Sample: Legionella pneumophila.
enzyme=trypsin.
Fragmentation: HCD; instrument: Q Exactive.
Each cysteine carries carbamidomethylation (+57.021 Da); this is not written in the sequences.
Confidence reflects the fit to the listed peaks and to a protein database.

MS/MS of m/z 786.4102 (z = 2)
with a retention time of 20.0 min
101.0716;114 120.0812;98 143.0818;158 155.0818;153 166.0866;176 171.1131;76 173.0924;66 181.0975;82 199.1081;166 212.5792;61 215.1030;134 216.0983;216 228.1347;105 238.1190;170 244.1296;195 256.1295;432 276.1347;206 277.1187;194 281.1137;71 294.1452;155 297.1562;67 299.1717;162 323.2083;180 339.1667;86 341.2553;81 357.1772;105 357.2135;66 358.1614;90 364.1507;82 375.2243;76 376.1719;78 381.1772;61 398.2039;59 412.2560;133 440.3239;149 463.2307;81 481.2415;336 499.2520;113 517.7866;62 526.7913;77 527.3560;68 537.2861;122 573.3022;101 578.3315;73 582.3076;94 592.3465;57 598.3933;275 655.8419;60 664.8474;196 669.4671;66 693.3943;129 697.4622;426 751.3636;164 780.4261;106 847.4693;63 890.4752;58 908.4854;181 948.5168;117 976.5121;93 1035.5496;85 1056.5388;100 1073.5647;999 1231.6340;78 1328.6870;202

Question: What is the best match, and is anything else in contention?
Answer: AATPGTPPKPTATSQF, 0.99

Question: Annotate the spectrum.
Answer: immonium Q at 101.0716; immonium F at 120.0812; b2 at 143.0818; PG internal at 155.0818; y1 at 166.0866; TP-CO internal at 171.1131; AT internal at 173.0924; TP-H2O internal at 181.0975; TP internal at 199.1081; SQ internal at 216.0983; TPG-H2O internal at 238.1190; b3 at 244.1296; TPG internal at 256.1295; y2-H2O at 276.1347; y2-NH3 at 277.1187; y2 at 294.1452; PPK internal at 323.2083; TPGT internal at 357.1772; y3-NH3 at 364.1507; y3 at 381.1772; b5 at 398.2039; b6-H2O at 481.2415; b6 at 499.2520; y10^2 at 537.2861; PGTPPK internal at 578.3315; PPKPTA internal at 592.3465; y13-H2O^2 at 655.8419; y13^2 at 664.8474; y7 at 751.3636; y9 at 976.5121; y10-NH3 at 1056.5388; y10 at 1073.5647; y12 at 1231.6340; y13 at 1328.6870

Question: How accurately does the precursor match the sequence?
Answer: Calculation gives m/z 786.4068, hence an error of +4.3 ppm.

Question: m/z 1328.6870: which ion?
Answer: At m/z 1328.6870: y13, corresponding to the last 13 residues (PGTPPKPTATSQF), charge 1+.

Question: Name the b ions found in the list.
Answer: b2, b3, b5 and b6.

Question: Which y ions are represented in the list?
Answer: y1, y2, y3, y7, y9, y10, y12 and y13.